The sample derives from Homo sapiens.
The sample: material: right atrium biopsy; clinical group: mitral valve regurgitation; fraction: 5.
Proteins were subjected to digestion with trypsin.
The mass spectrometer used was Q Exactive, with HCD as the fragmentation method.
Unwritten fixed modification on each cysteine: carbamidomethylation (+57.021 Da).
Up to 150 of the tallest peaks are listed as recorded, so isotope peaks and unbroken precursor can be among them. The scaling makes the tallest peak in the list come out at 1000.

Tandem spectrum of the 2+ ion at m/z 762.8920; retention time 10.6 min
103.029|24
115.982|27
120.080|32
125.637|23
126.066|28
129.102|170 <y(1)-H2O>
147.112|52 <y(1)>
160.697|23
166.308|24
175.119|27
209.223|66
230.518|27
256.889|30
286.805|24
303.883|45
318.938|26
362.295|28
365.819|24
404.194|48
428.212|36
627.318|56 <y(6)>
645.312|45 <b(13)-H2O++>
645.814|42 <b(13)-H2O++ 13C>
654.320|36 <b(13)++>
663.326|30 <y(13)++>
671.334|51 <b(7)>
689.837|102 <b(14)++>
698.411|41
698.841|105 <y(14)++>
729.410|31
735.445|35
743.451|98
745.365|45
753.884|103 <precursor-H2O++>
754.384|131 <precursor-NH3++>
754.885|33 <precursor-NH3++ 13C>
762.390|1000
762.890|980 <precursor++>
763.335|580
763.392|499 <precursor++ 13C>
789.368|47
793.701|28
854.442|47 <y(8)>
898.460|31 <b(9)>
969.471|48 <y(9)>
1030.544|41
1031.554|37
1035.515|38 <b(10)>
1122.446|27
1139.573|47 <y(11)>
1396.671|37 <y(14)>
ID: KAGEGLDQVHNSAAK
Confidence in the match: almost certain, 99%
Modified residues: none | Chemical formula: C63H105N21O23 | Theoretical neutral mass: 1523.7692 Da | Error: +0.1 ppm | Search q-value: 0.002 | Protein match: Carotenoid-cleaving dioxygenase, mitochondrial (BCO2, Q9BYV7) | Taxon: Homo sapiens